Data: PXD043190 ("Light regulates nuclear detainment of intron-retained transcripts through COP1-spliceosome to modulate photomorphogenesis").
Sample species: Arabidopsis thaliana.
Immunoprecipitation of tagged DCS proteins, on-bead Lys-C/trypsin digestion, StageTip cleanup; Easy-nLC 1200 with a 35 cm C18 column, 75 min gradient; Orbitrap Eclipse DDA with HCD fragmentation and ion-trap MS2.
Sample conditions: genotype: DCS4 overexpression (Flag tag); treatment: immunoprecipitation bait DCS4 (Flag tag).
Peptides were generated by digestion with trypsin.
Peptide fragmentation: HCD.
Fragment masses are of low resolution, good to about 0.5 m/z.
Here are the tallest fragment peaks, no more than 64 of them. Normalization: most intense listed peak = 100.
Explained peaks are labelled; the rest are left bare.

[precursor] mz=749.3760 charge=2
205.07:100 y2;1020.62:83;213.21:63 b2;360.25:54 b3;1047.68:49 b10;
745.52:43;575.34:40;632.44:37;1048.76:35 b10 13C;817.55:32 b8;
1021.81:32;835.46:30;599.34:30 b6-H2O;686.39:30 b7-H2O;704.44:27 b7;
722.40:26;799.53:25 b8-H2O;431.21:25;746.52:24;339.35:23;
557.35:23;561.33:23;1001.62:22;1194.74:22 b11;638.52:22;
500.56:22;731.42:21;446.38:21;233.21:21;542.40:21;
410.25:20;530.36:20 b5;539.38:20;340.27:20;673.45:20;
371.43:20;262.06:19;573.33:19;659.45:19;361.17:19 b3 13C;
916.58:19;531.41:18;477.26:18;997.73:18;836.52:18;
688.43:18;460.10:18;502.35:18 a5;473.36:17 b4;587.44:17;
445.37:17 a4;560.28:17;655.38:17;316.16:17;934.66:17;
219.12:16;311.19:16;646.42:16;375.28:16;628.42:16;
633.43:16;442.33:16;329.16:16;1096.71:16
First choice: IVFLGSSIDDFVAD
Certainty: 0.99
Could also be: n/a
Elemental formula: C69H104N14O23
Calculated mass: 1496.7399 Da
Matched intensity: 34%
Specificity: one end was not made by the enzyme
Order not fixed by the main ion series: I1-V2, A13-D14